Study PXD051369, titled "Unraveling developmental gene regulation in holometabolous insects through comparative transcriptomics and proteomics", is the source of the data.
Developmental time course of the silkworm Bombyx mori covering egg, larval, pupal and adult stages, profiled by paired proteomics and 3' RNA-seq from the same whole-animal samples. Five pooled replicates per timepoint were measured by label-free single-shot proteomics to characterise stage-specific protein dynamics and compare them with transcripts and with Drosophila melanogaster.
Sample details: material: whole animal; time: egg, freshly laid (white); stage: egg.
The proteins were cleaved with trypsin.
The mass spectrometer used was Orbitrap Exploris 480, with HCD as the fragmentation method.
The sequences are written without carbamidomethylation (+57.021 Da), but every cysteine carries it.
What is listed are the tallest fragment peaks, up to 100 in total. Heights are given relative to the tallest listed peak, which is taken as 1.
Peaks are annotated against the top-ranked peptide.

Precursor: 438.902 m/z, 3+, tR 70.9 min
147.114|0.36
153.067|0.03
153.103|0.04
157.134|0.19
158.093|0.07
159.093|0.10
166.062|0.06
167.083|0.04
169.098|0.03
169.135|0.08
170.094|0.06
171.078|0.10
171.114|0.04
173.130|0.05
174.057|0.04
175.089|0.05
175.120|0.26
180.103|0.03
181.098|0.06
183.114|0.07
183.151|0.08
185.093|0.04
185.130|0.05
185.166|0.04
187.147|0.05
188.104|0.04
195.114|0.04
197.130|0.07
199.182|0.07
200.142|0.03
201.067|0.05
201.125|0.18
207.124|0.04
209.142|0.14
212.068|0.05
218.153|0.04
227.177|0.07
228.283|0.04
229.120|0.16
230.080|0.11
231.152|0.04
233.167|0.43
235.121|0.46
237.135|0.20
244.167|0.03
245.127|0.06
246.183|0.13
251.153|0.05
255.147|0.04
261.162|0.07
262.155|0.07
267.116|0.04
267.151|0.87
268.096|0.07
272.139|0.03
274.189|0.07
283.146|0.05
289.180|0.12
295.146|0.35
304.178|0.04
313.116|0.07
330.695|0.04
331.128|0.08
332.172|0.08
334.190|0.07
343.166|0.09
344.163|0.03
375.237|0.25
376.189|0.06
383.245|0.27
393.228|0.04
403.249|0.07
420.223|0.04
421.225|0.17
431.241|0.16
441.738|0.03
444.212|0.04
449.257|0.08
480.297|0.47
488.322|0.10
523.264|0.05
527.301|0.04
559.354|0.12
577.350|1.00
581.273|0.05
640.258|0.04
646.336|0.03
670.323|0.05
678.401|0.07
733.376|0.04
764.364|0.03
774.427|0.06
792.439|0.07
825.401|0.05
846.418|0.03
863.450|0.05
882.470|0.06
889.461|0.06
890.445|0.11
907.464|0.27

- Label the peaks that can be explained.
  y1: 147.114
y2: 246.183
y3: 383.245
y4: 480.297
y5: 577.350
y5²⁺: 289.180
y6: 678.401
y7: 792.439
y8: 907.464
b2: 295.146
b4: 523.264
y6-H2O²⁺: 330.695
y7-H2O: 774.427
y8-H2O: 889.461
y8-NH3: 890.445
a2: 267.151
internal DNT-H2O: 313.116
internal DNT: 331.128
internal PPH: 332.172
internal PHV: 334.190
internal IDN: 343.166
internal FID: 376.189
internal PPHV: 431.241
internal IDNT: 444.212

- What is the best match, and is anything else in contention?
  FFIDNTPPHVK
Confidence: 0.99

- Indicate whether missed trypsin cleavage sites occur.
  Missed cleavages: none.

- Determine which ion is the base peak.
  What appears at m/z 577.350 is y5, namely the last 5 residues (PPHVK), charge 1+.

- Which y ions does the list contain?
  y1, y2, y3, y4, y5, y6, y7 and y8.